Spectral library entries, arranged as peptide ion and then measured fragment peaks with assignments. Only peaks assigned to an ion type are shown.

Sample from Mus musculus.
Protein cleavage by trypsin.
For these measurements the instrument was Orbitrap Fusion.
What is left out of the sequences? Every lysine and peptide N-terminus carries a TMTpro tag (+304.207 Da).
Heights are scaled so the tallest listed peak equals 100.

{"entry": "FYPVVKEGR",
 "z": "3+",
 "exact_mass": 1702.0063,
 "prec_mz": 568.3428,
 "ions": [[136.076, 100.0, "Imm-Y"], [175.119, 39.9, "y1+"], [232.141, 40.2, "y2+"], [305.215, 33.8, "tag ion"], [452.285, 53.8, "b1+"], [615.348, 68.5, "b2+"], [811.471, 51.1, "b4+"], [1088.674, 77.1, "y7+"]]}
Probability correct: 0.99

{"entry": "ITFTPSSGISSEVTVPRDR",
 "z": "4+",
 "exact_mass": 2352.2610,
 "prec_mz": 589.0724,
 "ions": [[120.081, 72.6, "Imm-F"], [157.097, 23.6, "internal-PS-CO"], [167.082, 13.8, "internal-PS-H2O"], [175.119, 54.6, "y1+"], [185.092, 17.8, "internal-PS"], [214.083, 10.2, "internal-SSG-H2O"], [232.093, 8.0, "internal-SSG"], [258.146, 8.4, "internal-SGI"], [290.146, 6.8, "y2+"], [305.215, 16.8, "tag ion"], [329.147, 15.1, "internal-PSSG"], [345.179, 6.7, "internal-SSGI"], [369.189, 12.8, "internal-PRD"], [390.304, 39.2, "a1+"], [418.300, 76.5, "b1+"], [421.747, 23.1, "y7++"], [501.337, 51.6, "b2-H2O+"], [519.348, 100.0, "b2+"], [525.292, 11.4, "y4-H2O+"], [526.275, 34.5, "y4-NH3+"], [529.784, 13.1, "y9++"], [543.302, 16.5, "y4+"], [573.301, 52.5, "y10++"], [625.343, 10.1, "y5-NH3+"], [629.842, 13.6, "y11++"], [638.421, 27.7, "a3+"], [648.405, 18.1, "b3-H2O+"], [658.354, 39.7, "y12++"], [666.416, 70.6, "b3+"], [701.870, 61.4, "y13++"], [726.392, 10.6, "y6-NH3+"], [736.381, 12.5, "y14-H2O++"], [739.468, 15.4, "a4+"], [743.416, 8.9, "y6+"], [745.386, 53.9, "y14++"], [749.454, 12.5, "b4-H2O+"], [767.464, 43.9, "b4+"], [784.904, 7.9, "y15-H2O++"], [785.409, 11.6, "y15-H2O++ iso1"], [793.912, 59.6, "y15++"], [824.472, 6.2, "y7-H2O+"], [825.462, 8.9, "y7-NH3+"], [842.486, 8.5, "y7+"], [1041.537, 11.8, "y9-NH3+"], [1128.568, 20.4, "y10-NH3+"]]}
Probability correct: 0.99

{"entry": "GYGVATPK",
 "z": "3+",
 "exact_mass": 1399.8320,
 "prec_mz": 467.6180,
 "ions": [[136.076, 7.4, "Imm-Y"], [274.691, 29.8, "y2++"], [305.215, 10.9, "tag ion"], [362.237, 25.3, "b1+"], [451.321, 51.5, "y1+"], [497.306, 8.7, "a2+"], [525.300, 34.3, "b2+"], [548.374, 31.5, "y2+"], [554.326, 8.0, "a3+"], [582.322, 100.0, "b3+"], [653.395, 21.4, "a4+"], [681.390, 35.8, "b4+"], [702.449, 6.9, "y4-H2O+"], [752.426, 10.7, "b5+"]]}
Probability correct: 0.99